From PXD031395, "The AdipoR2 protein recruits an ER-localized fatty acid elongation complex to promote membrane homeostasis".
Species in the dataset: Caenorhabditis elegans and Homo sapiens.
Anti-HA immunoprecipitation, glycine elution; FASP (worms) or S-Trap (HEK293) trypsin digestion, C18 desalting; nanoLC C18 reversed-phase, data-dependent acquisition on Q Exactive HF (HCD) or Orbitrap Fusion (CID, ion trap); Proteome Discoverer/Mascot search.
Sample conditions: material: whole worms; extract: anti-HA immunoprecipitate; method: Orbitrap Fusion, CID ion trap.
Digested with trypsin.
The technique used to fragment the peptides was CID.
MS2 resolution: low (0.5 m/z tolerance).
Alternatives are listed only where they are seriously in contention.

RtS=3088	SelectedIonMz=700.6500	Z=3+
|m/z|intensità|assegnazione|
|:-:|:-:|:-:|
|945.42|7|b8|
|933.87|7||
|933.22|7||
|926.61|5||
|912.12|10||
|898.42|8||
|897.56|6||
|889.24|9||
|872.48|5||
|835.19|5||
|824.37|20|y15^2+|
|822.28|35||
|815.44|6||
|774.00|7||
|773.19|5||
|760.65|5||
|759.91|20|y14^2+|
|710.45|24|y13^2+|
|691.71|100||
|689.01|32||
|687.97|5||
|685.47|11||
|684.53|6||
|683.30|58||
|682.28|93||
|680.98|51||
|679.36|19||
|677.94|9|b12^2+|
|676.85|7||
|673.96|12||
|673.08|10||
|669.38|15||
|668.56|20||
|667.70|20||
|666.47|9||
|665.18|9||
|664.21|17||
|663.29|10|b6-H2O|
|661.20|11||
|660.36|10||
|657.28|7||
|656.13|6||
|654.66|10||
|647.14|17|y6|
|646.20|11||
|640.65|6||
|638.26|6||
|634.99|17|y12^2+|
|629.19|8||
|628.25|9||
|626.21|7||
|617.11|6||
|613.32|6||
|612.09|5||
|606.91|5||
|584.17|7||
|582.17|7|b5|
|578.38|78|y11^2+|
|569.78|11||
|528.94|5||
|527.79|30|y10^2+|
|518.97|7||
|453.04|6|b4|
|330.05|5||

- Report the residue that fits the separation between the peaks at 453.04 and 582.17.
  With a residue mass of 129.04, glutamate (E) matches the gap of 129.13.

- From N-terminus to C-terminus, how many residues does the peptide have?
  It contains 19 residues.

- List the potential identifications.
  1. SFAM[+15.9949]EVC[+47.9847]LTGNHVTAQEAK | 0.90

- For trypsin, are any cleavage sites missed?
  No, none.

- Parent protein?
  Probable enoyl-CoA hydratase, mitochondrial (ech-6, P34559, Caenorhabditis elegans), residues 184 to 202.

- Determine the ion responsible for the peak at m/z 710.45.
  It is y13^2+ at m/z 710.45: the last 13 residues (CLTGNHVTAQEAK), charge 2+.

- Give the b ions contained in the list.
  b4, b5, b8 and b12.